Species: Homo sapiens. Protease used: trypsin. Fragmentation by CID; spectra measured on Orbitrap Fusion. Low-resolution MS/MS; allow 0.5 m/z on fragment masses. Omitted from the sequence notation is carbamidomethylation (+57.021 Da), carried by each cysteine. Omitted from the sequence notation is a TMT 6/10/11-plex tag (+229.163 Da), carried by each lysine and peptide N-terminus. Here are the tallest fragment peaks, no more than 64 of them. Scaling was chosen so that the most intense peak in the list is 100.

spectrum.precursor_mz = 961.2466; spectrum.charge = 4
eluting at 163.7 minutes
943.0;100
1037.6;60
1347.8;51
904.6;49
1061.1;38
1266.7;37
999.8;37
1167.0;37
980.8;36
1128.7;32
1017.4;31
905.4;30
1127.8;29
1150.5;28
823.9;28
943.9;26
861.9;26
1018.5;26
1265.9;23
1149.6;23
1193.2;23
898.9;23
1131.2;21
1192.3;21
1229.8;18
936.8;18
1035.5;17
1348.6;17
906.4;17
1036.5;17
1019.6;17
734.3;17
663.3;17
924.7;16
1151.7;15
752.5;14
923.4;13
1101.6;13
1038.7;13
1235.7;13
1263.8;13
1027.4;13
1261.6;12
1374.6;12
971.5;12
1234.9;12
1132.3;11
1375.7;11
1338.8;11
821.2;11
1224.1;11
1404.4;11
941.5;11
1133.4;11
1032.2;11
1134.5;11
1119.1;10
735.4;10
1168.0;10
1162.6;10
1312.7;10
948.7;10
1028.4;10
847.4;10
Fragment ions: y6 at 663.3 | y7 at 734.3 | y8 at 847.4 | y9 at 904.6 | y10 at 1017.4 | y13 at 1374.6 | y19^2+ at 1127.8 | y20^2+ at 1192.3 | y21^2+ at 1265.9 | b6 at 923.4 | b8 at 1149.6 | b9 at 1312.7 | b17^2+ at 1234.9 | y7 iso1 at 735.4 | y13 iso1 at 1375.7
First choice: LWSGYSLLYFEGQEKAHNQDLGLAGSCLAR (very high)
Formula: C167[13C]8H267N43[15N]2O50S
Mass error: -2.3 ppm
Backbone bonds with an ion: 11 of 29
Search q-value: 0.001
Protein match: Collagen alpha-2(IV) chain (COL4A2, P08572)
Position in protein: 1511-1540
Neutral mass: 3840.957 Da